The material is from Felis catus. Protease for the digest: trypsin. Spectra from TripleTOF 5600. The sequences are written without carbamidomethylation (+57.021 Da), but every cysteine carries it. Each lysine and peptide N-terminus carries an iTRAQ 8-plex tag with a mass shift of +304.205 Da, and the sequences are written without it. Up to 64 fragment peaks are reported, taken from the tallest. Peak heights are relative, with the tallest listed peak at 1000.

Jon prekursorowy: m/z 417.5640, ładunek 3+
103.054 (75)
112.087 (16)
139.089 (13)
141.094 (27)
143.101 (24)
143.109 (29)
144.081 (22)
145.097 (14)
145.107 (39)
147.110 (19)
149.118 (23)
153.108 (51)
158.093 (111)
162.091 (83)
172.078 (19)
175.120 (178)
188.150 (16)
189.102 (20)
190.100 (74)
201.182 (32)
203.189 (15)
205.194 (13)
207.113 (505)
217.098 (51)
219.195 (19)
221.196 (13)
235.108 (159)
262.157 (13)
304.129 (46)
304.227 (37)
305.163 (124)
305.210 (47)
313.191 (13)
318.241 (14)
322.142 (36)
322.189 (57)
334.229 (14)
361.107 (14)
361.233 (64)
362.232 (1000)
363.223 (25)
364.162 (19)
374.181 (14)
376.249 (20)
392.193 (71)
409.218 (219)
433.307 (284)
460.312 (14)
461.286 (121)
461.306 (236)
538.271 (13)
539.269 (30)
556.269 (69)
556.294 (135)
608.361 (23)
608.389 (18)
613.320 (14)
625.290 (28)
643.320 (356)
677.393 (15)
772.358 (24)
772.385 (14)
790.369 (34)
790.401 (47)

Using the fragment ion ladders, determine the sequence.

Charge 3+ and m/z 417.5640 put the neutral mass of the precursor at 1249.670 Da.

Here is the y series, read from the C-terminus and starting from water plus a proton (19.018):
y1 175.120: +156.102 = R
y2 322.189: +147.069 = F
y3 409.218: +87.029 = S
y4 556.294: +147.076 = F
y5 643.320: +87.026 = S
y6 790.401: +147.081 = F
Subtracting the last y ion from MH+: 460.28 = a mass that would fit G + V, after taking off the terminal +304.21

b series, N-terminal residue first, counted from a proton (1.007):
b1 362.232: +361.225 = G with the terminal +304.21
b2 461.306: +99.074 = V
b3 608.361: +147.055 = F

The matched sequence, GVFSFSFR, has a theoretical mass of 1249.676 Da.

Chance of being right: 99%
Assignments:
mz,ion
112.087,imm(R-NH3)
158.093,y1-NH3
175.120,y1
207.113,FS-CO internal
217.098,FS-H2O internal
235.108,FS internal
304.129,SFS-H2O internal
305.163,y2-NH3
322.142,SFS internal
322.189,y2
362.232,b1
392.193,y3-NH3
409.218,y3
433.307,a2
461.306,b2
538.271,y4-H2O
539.269,y4-NH3
556.294,y4
608.361,b3
643.320,y5
677.393,b4-H2O
772.385,y6-H2O
790.401,y6